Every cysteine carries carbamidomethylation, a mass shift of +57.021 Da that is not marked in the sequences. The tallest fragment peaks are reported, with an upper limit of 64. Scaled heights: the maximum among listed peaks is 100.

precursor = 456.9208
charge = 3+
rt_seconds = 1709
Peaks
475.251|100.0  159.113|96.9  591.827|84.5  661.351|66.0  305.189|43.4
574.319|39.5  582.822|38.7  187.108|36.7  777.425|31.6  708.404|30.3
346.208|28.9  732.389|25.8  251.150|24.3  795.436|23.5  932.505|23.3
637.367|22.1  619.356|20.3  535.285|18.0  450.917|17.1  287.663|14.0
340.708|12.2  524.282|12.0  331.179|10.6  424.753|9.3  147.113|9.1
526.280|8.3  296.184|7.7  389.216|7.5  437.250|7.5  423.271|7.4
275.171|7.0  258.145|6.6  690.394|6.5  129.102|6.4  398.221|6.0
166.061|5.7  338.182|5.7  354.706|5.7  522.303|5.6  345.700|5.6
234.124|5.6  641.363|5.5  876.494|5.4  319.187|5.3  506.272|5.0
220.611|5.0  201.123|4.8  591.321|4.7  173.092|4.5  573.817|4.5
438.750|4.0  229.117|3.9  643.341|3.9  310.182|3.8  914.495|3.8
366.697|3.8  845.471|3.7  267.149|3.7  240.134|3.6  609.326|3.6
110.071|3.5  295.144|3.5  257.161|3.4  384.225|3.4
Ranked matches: {"SVIHSLASVEAQK": "99%"}
Modifications: none
Molecular formula: C59H101N17O20
Monoisotopic mass: 1367.7409 Da
Bonds covered: 12 of 12
Fragment annotation: 110.071 -> Imm-H, 129.102 -> y1-H2O, 147.113 -> y1, 159.113 -> a2, 187.108 -> b2, 201.123 -> int. SL, 229.117 -> int. VE, 251.150 -> int. IH, 257.161 -> y2-H2O, 258.145 -> y2-NH3, 275.171 -> y2, 287.663 -> y5(2+), 310.182 -> b6-H2O(2+), 319.187 -> b6(2+), 331.179 -> y6(2+), 338.182 -> int. IHS, 345.700 -> b7-H2O(2+), 346.208 -> y3, 354.706 -> b7(2+), 366.697 -> y7(2+), 389.216 -> b8-H2O(2+), 398.221 -> b8(2+), 437.250 -> b4, 438.750 -> b9-H2O(2+), 450.917 -> precursor-H2O(3+), 475.251 -> y4, 506.272 -> b5-H2O, 524.282 -> b5, 526.280 -> y10-H2O(2+), 535.285 -> y10(2+), 574.319 -> y5, 582.822 -> y11-H2O(2+), 591.827 -> y11(2+), 619.356 -> b6-H2O, 637.367 -> b6, 641.363 -> y12(2+), 643.341 -> y6-H2O, 661.351 -> y6, 690.394 -> b7-H2O, 708.404 -> b7, 732.389 -> y7, 777.425 -> b8-H2O, 795.436 -> b8, 845.471 -> y8, 876.494 -> b9-H2O, 914.495 -> y9-H2O, 932.505 -> y9

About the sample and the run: Recorded for this sample: run type: standard. Peptide fragmentation: HCD. Origin: chemical peptide synthesis.